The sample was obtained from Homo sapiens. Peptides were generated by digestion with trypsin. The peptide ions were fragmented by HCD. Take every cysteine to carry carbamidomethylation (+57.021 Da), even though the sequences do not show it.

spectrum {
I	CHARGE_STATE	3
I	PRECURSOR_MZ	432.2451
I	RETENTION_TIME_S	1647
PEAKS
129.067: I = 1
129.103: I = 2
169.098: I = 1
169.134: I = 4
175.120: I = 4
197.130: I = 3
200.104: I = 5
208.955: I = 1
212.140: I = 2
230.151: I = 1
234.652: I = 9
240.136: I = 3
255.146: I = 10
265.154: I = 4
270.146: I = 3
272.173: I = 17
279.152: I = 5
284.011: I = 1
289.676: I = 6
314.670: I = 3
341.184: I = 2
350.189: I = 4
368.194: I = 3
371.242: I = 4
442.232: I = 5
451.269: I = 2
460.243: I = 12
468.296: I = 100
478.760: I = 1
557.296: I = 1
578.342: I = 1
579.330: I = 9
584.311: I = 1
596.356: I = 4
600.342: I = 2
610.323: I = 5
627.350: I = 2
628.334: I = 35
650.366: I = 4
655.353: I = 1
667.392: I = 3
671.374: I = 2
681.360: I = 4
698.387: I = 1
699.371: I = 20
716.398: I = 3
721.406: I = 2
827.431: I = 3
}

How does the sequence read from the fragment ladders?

Precursor m/z 432.2451 at 3+ works out to 1293.713 Da neutral mass.

The y series goes from the C-terminus, and its starting value is water plus a proton (19.018):
y1 175.120: +156.102 = R
y2 272.173: +97.053 = P
y3 371.242: +99.069 = V
y4 468.296: +97.054 = P
y5 596.356: +128.060 = Q
y6 667.392: +71.036 = A
Last y ion to whole peptide (MH+): 627.33 = a gap (residues unknown)

For the b series, read from the N-terminus and start from a proton (1.007):
b2 230.151: +229.144 = maybe K + T; order not shown
b4 460.243: +230.092 = maybe E + T, or M + V; order not shown
b5 557.296: +97.053 = P
b6 628.334: +71.038 = A
b7 699.371: +71.037 = A
b8 827.431: +128.060 = Q

So far the sequence reads [229.144 Da][230.092 Da]PAAQPVPR, with masses in place of the unread parts.

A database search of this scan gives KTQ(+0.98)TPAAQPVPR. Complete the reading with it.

229.144 = KT (calculated 229.143)
230.092 = Q(+0.98)T (calculated 230.090)
The peptide's calculated mass is 1293.704 Da.

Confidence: 0.99
Fragment ions:
- 169.098: internal PA
- 169.134: internal PV-CO
- 175.120: y1
- 197.130: internal PV
- 200.104: internal AQ
- 212.140: b2-H2O
- 230.151: b2
- 234.652: y4++
- 240.136: internal PAA
- 255.146: y2-NH3
- 270.146: b5-H2O++
- 272.173: y2
- 279.152: b5++
- 314.670: b6++
- 341.184: b3-H2O
- 350.189: b7++
- 368.194: internal PAAQ
- 371.242: y3
- 442.232: b4-H2O
- 451.269: y4-NH3
- 460.243: b4
- 468.296: y4
- 557.296: b5
- 579.330: y5-NH3
- 596.356: y5
- 600.342: a6
- 610.323: b6-H2O
- 628.334: b6
- 650.366: y6-NH3
- 667.392: y6
- 671.374: a7
- 681.360: b7-H2O
- 699.371: b7
- 721.406: y7-NH3
- 827.431: b8